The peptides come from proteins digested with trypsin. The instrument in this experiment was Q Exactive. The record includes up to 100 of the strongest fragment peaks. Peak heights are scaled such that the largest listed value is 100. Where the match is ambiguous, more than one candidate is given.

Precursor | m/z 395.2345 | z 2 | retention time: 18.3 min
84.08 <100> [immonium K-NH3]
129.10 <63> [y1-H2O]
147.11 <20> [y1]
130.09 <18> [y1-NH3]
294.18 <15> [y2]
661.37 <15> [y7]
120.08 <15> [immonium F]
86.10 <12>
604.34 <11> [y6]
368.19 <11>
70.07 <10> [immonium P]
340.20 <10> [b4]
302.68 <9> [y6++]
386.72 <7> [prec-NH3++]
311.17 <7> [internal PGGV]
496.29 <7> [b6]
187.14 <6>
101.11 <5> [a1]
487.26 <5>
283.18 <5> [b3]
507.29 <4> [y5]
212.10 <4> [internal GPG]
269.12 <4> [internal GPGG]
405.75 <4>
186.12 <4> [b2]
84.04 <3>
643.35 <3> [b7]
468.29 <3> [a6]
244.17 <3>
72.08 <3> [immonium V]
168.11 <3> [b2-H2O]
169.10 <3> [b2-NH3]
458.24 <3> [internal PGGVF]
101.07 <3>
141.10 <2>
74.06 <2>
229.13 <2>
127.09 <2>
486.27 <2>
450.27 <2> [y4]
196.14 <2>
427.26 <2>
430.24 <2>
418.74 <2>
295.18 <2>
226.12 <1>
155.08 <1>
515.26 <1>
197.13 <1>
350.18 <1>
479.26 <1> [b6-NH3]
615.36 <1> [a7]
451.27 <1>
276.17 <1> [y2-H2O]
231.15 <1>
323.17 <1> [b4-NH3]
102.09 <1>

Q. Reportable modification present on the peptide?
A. None to report.

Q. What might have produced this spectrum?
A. {"KGPGGVFK": "99%"}

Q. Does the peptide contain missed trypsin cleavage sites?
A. Count: 1. Location: after K1.